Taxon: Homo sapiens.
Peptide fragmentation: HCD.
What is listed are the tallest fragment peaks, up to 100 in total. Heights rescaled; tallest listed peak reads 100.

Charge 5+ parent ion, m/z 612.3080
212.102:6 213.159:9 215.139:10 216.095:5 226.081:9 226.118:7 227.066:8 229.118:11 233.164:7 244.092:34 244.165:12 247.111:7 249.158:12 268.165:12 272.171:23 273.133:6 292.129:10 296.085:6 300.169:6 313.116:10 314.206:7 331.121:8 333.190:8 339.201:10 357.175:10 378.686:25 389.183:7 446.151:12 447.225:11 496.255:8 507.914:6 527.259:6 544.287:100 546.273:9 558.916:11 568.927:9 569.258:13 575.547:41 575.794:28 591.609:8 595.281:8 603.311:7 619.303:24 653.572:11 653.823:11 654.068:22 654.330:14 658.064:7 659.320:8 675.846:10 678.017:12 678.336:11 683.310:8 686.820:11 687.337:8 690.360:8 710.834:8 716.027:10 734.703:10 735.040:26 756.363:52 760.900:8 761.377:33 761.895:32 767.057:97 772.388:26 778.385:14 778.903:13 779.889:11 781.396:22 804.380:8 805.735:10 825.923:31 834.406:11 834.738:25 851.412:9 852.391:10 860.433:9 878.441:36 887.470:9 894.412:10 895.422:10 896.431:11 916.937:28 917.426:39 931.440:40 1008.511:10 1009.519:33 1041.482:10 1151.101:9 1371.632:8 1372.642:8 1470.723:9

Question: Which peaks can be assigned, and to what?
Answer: 268.165 internal PGL | 314.206 b3 | 333.190 y2 | 339.201 internal PGLA | 357.175 internal LDQ | 378.686 y6²⁺ | 446.151 internal DQSD | 447.225 y7²⁺ | 527.259 y4-NH3 | 544.287 y4 | 654.330 y16³⁺ | 659.320 y5 | 678.017 y17³⁺ | 734.703 y19³⁺ | 756.363 y6 | 767.057 y20³⁺ | 804.380 y13²⁺ | 834.406 y22³⁺ | 834.738 y22³⁺ isotope | 895.422 b9-H2O | 916.937 y15²⁺ | 1008.511 b10-H2O | 1009.519 b19²⁺ | 1371.632 y11 | 1372.642 y24²⁺ | 1470.723 y12

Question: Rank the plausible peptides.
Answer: SLLDQSDPGLAKPQHVTETFHPDPNWK
Conf.: 99%

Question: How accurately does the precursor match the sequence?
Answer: Referenced to the computed m/z of 612.3071, the error is +1.4 ppm.

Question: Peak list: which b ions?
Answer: b3 and b19.